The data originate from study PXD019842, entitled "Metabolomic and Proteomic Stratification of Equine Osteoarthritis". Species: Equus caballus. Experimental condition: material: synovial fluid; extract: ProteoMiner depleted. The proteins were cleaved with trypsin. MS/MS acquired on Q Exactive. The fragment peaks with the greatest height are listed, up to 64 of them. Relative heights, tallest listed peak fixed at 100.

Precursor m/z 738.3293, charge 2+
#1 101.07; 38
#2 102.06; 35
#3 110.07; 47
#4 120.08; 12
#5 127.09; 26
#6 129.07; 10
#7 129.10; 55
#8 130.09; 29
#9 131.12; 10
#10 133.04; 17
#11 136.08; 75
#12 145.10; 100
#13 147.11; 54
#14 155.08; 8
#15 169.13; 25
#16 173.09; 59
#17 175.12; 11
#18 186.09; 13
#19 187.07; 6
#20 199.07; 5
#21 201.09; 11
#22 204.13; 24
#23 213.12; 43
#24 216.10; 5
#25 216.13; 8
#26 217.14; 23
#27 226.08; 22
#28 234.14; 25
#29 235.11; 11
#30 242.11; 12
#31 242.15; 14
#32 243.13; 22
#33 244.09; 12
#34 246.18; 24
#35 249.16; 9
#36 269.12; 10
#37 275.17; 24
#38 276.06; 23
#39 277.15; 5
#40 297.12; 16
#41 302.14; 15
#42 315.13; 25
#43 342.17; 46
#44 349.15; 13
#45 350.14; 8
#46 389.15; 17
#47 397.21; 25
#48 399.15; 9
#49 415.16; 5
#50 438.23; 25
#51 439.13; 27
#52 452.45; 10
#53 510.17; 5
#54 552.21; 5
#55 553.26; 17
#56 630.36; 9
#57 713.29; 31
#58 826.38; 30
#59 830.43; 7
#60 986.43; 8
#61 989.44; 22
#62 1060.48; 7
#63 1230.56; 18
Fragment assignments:
y1: 147.11
y2: 204.13
y3: 275.17
y4: 438.23
y5: 553.26
y6: 713.29
y7: 826.38
y8: 989.44
y9: 1060.48
b2: 173.09
b3: 302.14
y1-H2O: 129.10
y1-NH3: 130.09
b2-H2O: 155.08
b4-NH3: 399.15
a2: 145.10
int. AEN-H2O: 297.12
int. AEN: 315.13
int. NAY: 349.15
int. DYA: 350.14
int. IC[+57.0215]D: 389.15
int. C[+57.0215]DY: 439.13
int. C[+57.0215]DYA: 510.17
int. YIC[+57.0215]D: 552.21
imm. E: 102.06
imm. C(cam): 133.04
imm. Y: 136.08
Top candidate: TAENAYIC[+57.0215]DYAGK (prob. 99%)
Modified residues: carbamidomethylation on C8
Elemental formula: C63H94N16O23S
Precursor mass error: +2.8 ppm
Backbone bonds with an ion: 11 of 12
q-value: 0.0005
Taxon: Equus caballus
Observed mass: 1474.644 Da
Order not shown by the fragments: T1-A2